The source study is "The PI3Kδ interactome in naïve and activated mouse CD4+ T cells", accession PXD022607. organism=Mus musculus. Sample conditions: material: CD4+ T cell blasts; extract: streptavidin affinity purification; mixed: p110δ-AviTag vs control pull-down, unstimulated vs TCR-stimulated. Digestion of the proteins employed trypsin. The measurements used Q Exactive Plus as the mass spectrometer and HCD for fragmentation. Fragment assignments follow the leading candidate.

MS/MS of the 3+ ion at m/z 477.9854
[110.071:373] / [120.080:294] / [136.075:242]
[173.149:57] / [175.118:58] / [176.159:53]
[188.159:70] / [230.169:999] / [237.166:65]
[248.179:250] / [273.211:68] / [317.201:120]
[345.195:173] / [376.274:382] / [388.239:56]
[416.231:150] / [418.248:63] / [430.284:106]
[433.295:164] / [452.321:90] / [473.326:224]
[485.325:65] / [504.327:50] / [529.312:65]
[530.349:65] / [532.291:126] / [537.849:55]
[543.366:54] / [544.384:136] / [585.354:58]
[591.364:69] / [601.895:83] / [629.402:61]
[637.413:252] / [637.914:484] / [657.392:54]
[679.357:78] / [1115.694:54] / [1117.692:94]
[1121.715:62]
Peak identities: 376.274 y1, 452.321 y4²⁺, 544.384 y6²⁺, 345.195 b1, 416.231 b2, 529.312 b3, 317.201 a1, 388.239 a2, 230.169 whole tag
Candidates: {"[TMT6plex]-DAIGIK[TMT6plex]K[TMT6plex]": 0.98}
Modified residues: a TMT 6/10/11-plex tag on the N-terminus, a TMT 6/10/11-plex tag on K6 and a TMT 6/10/11-plex tag on K7; Formula: C57[13C]12H121N12[15N]3O16; Monoisotopic mass: 1430.9429 Da; Cleavages seen: 4 of 6; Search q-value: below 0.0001; Source protein: Vascular endothelial zinc finger 1 (Vezf1, Q9Z162); Residues: 61-67; Species: Mus musculus; Measured neutral mass: 1430.934 Da; Order not shown by the fragments: G4-K6